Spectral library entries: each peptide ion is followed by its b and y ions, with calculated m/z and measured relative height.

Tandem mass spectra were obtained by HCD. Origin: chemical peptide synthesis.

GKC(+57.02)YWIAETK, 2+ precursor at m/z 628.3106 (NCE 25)
mz 147.113 intensity 13 [y1]
mz 186.124 intensity 68 [b2]
mz 248.160 intensity 44 [y2]
mz 346.154 intensity 28 [b3]
mz 377.203 intensity 12 [y3]
mz 448.240 intensity 27 [y4]
mz 509.218 intensity 14 [b4]
mz 535.752 intensity 12 [y8(2+)]
mz 555.258 intensity 1 [b9(2+)]
mz 561.324 intensity 21 [y5]
mz 599.800 intensity 9 [y9(2+)]
mz 695.297 intensity 9 [b5]
mz 747.404 intensity 32 [y6]
mz 808.381 intensity 15 [b6]
mz 879.418 intensity 9 [b7]
mz 910.467 intensity 49 [y7]
mz 1008.461 intensity 21 [b8]
mz 1070.498 intensity 100 [y8]
mz 1109.508 intensity 8 [b9]

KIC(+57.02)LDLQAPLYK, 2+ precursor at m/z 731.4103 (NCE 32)
mz 147.113 intensity 22 [y1]
mz 242.186 intensity 12 [b2]
mz 310.176 intensity 58 [y2]
mz 372.210 intensity 2 [b6(2+)]
mz 402.217 intensity 8 [b3]
mz 416.750 intensity 1 [y7(2+)]
mz 423.260 intensity 7 [y3]
mz 436.239 intensity 8 [b7(2+)]
mz 471.758 intensity 9 [b8(2+)]
mz 515.301 intensity 5 [b4]
mz 520.313 intensity 100 [y4]
mz 530.805 intensity 1 [y9(2+)]
mz 576.826 intensity 1 [b10(2+)]
mz 591.350 intensity 32 [y5]
mz 610.821 intensity 2 [y10(2+)]
mz 630.328 intensity 16 [b5]
mz 667.363 intensity 1 [y11(2+)]
mz 719.409 intensity 11 [y6]
mz 743.412 intensity 8 [b6]
mz 832.493 intensity 18 [y7]
mz 871.471 intensity 12 [b7]
mz 942.508 intensity 35 [b8]
mz 947.520 intensity 23 [y8]
mz 1039.560 intensity 2 [b9]
mz 1060.604 intensity 16 [y9]
mz 1152.645 intensity 14 [b10]
mz 1220.634 intensity 40 [y10]
mz 1315.708 intensity 4 [b11]
mz 1333.718 intensity 12 [y11]

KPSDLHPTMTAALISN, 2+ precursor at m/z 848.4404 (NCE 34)
mz 133.061 intensity 34 [y1]
mz 220.093 intensity 32 [y2]
mz 226.155 intensity 4 [b2]
mz 333.177 intensity 6 [y3]
mz 438.732 intensity 7 [b8(2+)]
mz 504.253 intensity 7 [b9(2+)]
mz 541.298 intensity 6 [b5]
mz 554.776 intensity 25 [b10(2+)]
mz 590.295 intensity 73 [b11(2+)]
mz 625.814 intensity 100 [b12(2+)]
mz 678.357 intensity 35 [b6]
mz 682.356 intensity 26 [b13(2+)]
mz 1007.498 intensity 5 [b9]
mz 1250.620 intensity 13 [b12]
mz 1363.704 intensity 12 [b13]

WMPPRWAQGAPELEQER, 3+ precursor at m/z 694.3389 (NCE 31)
mz 175.119 intensity 7 [y1]
mz 318.127 intensity 3 [b2]
mz 432.220 intensity 2 [y3]
mz 450.725 intensity 13 [y7(2+)]
mz 561.263 intensity 2 [y4]
mz 674.347 intensity 8 [y5]
mz 785.392 intensity 3 [y13(2+)]
mz 803.389 intensity 2 [y6]
mz 833.918 intensity 13 [y14(2+)]
mz 882.445 intensity 100 [y15(2+)]
mz 900.442 intensity 23 [y7]
mz 947.965 intensity 8 [y16(2+)]
mz 1028.501 intensity 3 [y9]

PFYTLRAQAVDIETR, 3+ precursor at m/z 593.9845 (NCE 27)
mz 175.119 intensity 1 [y1]
mz 245.128 intensity 14 [b2]
mz 276.167 intensity 6 [y2]
mz 366.698 intensity 1 [y6(2+)]
mz 389.716 intensity 1 [b6(2+)]
mz 405.209 intensity 1 [y3]
mz 408.192 intensity 3 [b3]
mz 425.235 intensity 1 [b7(2+)]
mz 489.264 intensity 2 [b8(2+)]
mz 518.293 intensity 5 [y4]
mz 524.782 intensity 4 [b9(2+)]
mz 574.317 intensity 2 [b10(2+)]
mz 579.815 intensity 2 [y10(2+)]
mz 631.830 intensity 4 [b11(2+)]
mz 633.320 intensity 5 [y5]
mz 636.357 intensity 6 [y11(2+)]
mz 686.881 intensity 24 [y12(2+)]
mz 688.372 intensity 1 [b12(2+)]
mz 732.389 intensity 2 [y6]
mz 752.893 intensity 1 [b13(2+)]
mz 768.412 intensity 100 [y13(2+)]
mz 803.417 intensity 2 [b14(2+)]
mz 803.426 intensity 2 [y7]
mz 841.947 intensity 49 [y14(2+)]
mz 931.484 intensity 1 [y8]
mz 977.520 intensity 1 [b8]
mz 1002.521 intensity 1 [y9]
mz 1048.557 intensity 1 [b9]
mz 1147.626 intensity 1 [b10]
mz 1262.653 intensity 1 [b11]

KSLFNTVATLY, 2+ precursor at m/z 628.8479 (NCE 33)
mz 182.081 intensity 100 [y1]
mz 216.134 intensity 1 [b2]
mz 295.165 intensity 49 [y2]
mz 329.218 intensity 4 [b3]
mz 346.192 intensity 10 [b6(2+)]
mz 395.727 intensity 12 [b7(2+)]
mz 396.213 intensity 3 [y3]
mz 431.245 intensity 4 [b8(2+)]
mz 476.287 intensity 8 [b4]
mz 481.769 intensity 10 [b9(2+)]
mz 590.330 intensity 6 [b5]
mz 691.377 intensity 45 [b6]
mz 790.446 intensity 52 [b7]
mz 861.483 intensity 58 [b8]
mz 962.531 intensity 91 [b9]
mz 1075.615 intensity 24 [b10]

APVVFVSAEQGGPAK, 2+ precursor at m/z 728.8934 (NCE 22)
mz 147.113 intensity 19 [y1]
mz 169.097 intensity 30 [b2]
mz 268.166 intensity 32 [b3]
mz 315.203 intensity 6 [y3]
mz 367.234 intensity 55 [b4]
mz 514.302 intensity 42 [b5]
mz 613.371 intensity 45 [b6]
mz 644.848 intensity 10 [y13(2+)]
mz 686.347 intensity 25 [y7]
mz 693.375 intensity 34 [y14(2+)]
mz 757.384 intensity 34 [y8]
mz 844.416 intensity 100 [y9]
mz 943.484 intensity 53 [y10]
mz 1028.541 intensity 14 [b10]
mz 1090.553 intensity 64 [y11]
mz 1189.621 intensity 25 [y12]